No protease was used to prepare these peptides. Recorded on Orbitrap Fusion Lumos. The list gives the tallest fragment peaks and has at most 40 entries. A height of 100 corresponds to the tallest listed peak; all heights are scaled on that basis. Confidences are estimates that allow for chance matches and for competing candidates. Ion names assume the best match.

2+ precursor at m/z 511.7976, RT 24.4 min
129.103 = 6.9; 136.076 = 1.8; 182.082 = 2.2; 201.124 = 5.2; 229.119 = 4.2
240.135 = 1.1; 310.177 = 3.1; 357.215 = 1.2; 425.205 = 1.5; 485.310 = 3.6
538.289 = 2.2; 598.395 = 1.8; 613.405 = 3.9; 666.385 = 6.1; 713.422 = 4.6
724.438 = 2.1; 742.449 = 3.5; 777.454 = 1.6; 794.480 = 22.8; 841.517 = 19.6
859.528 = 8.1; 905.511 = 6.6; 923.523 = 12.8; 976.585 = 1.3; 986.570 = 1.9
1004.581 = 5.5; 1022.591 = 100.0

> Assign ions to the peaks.
* 136.076 = Imm-Y
* 182.082 = y1
* 201.124 = a2
* 229.119 = b2
* 310.177 = y2
* 357.215 = b3
* 425.205 = y3
* 485.310 = b4
* 538.289 = y4
* 598.395 = b5
* 666.385 = y5
* 713.422 = b6
* 777.454 = y6-17
* 794.480 = y6
* 841.517 = b7
* 905.511 = y7-18
* 923.523 = y7
* 1022.591 = precursor

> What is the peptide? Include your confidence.
VEKKIDKY
P(correct): 0.99

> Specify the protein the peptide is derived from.
Large ribosomal subunit protein uL13 (RPL13A, P40429), residues 185 to 192.

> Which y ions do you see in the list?
y1, y2, y3, y4, y5, y6 and y7.